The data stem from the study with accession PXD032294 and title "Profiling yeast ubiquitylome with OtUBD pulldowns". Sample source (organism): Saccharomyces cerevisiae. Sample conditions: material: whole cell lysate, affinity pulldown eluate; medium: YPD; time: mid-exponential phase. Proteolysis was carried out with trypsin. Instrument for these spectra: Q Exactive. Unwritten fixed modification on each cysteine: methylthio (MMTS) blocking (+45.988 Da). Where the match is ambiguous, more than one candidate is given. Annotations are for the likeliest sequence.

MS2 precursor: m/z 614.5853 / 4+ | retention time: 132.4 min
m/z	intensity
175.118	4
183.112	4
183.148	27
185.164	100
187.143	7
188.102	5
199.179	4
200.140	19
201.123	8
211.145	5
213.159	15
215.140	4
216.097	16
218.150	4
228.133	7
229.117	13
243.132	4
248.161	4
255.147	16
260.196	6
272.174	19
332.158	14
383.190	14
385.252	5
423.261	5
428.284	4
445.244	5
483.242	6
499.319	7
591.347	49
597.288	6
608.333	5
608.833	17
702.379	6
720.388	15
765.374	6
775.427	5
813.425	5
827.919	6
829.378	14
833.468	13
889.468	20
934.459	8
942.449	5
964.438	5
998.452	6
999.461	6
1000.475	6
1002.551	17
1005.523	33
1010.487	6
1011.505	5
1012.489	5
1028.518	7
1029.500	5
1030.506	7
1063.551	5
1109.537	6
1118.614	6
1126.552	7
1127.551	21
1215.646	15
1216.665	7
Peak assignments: {"185.164": "a2", "213.159": "b2", "260.196": "y2", "332.158": "int PAY", "383.190": "int PLGD", "423.261": "y3", "445.244": "int PAYL", "591.347": "y5", "608.333": "y11^2+", "702.379": "y6-H2O", "720.388": "y6", "833.468": "y7", "1005.523": "y9", "1118.614": "y10", "1215.646": "y11"}
Proposed peptide: LVNTGFEHTKLPLGDIEPAYLK
Match confidence: 0.90
Modifications: none
Matched intensity: 42%
Bond coverage: 9 of 21
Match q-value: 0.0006
From protein: Biotin--protein ligase (BPL1, P48445)
Residues: 508-529
Measured neutral mass: 2454.312 Da
Order taken from the database: L1-V2, N3-L11, G14-D15, P18-A19, L21-K22